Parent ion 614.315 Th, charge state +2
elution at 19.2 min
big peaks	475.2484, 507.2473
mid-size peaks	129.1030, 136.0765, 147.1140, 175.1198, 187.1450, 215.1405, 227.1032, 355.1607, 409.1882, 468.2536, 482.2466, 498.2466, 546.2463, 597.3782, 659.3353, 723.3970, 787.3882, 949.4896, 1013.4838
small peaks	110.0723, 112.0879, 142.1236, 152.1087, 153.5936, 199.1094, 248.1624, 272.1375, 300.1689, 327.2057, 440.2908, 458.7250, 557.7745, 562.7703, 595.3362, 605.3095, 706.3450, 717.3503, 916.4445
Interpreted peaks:
175.1198  y1 +R
409.1882  y3 +SM(+15.99)
546.2463  y4 +H
659.3353  y5 +L
787.3882  y6 +Q
916.4445  y7 +E
458.7250  y7^2
1013.4838  y8 +P
507.2473  y8^2
557.7745  y9^2 +T
215.1405  b2 +LT
482.2466  y4-CH4SO
595.3362  y5-CH4SO
723.3970  y6-CH4SO
949.4896  y8-CH4SO
475.2484  y8-CH4SO^2
498.2466  y8-H2O^2
187.1450  a2
605.3095  prec-H2O^2
199.1094  TP internal
227.1032  PE internal
355.1607  PEQ internal
110.0723  imm(H)
112.0879  imm(R-NH3)
ID: LTPEQLHSM(+15.99)R 0.99
PTMs: oxidation on M9 | Elemental formula: C51H86N16O17S | Monoisotopic mass: 1226.6078 Da | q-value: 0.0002 | Source protein: Cytochrome c oxidase assembly factor 3 homolog, mitochondrial (COA3, Q9Y2R0) | Protein positions: 30-39

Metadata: Sample: Homo sapiens. Conditions of this sample: strain: U-2 OS; material: cells. Protease for the digest: trypsin. Run on Q Exactive HF, fragmented with HCD.